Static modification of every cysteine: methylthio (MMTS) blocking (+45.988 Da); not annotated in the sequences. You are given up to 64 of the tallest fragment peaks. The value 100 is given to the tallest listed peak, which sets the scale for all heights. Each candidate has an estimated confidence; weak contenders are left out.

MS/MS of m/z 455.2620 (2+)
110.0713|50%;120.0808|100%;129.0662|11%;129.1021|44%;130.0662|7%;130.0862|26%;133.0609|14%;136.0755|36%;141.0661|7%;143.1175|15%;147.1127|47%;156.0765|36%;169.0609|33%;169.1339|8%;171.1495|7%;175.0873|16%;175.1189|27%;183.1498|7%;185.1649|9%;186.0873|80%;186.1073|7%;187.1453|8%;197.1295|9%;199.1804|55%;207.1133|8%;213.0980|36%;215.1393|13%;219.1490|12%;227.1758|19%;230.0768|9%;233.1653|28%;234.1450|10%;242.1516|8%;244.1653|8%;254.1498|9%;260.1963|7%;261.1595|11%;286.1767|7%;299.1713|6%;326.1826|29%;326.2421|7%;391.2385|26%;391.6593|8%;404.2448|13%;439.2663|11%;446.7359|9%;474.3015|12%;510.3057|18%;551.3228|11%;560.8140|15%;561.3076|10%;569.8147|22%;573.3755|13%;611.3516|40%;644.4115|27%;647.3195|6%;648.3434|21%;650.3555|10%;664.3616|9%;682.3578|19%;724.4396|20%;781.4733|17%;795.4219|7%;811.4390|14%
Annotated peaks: 175.12 y1, 186.09 b2, 299.17 b3, 169.06 b2-NH3, 110.07 Imm-H
Proposed peptide: QGLHWLR
Match confidence: 65%
Alternatives: n/a
Measured neutral mass: 908.509 Da

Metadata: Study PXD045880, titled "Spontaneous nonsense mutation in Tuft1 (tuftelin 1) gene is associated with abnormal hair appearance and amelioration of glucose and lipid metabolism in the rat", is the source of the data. The analysed material came from Rattus norvegicus. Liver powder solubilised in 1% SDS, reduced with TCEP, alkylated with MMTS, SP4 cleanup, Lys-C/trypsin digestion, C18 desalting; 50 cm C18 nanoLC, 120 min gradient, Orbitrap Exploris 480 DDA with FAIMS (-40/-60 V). Conditions of this sample: strain: BXH6 recombinant inbred; material: liver; genotype: Tuft1 nonsense mutant. Cleaved with trypsin. Run on Orbitrap Exploris 480, fragmented with HCD.